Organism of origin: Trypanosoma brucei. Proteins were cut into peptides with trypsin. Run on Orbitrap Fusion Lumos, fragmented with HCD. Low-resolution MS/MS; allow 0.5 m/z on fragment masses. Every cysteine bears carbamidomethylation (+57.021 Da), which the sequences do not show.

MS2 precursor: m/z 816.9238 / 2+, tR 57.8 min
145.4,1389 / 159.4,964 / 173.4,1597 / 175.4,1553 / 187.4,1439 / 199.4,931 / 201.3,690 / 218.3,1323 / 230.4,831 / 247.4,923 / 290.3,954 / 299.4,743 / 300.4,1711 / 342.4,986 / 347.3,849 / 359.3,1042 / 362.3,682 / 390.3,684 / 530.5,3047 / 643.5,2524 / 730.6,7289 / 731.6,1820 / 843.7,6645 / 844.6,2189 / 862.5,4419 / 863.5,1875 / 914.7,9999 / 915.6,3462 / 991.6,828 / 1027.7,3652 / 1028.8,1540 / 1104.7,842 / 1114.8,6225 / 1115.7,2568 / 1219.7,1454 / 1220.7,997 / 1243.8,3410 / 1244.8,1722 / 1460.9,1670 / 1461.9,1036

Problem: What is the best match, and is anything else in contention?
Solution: TAGCESLALSLGNLAR 0.99

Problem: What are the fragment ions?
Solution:
- 175.4: y1
- 359.3: y3
- 530.5: y5
- 643.5: y6
- 730.6: y7
- 843.7: y8
- 914.7: y9
- 1027.7: y10
- 1114.8: y11
- 1243.8: y12
- 1460.9: y14
- 173.4: b2
- 230.4: b3
- 390.3: b4
- 342.4: y3-NH3
- 362.3: a4
- 731.6: y7 isotope
- 844.6: y8 isotope
- 915.6: y9 isotope
- 1028.8: y10 isotope
- 1115.7: y11 isotope
- 1244.8: y12 isotope
- 1461.9: y14 isotope

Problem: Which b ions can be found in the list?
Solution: b2, b3 and b4.

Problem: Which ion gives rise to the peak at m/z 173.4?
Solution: Ion b2 is the peak at m/z 173.4: the first 2 residues (TA), charge 1+.

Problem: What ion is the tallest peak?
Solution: m/z 914.7 = y9; the last 9 residues (ALSLGNLAR), charge 1+.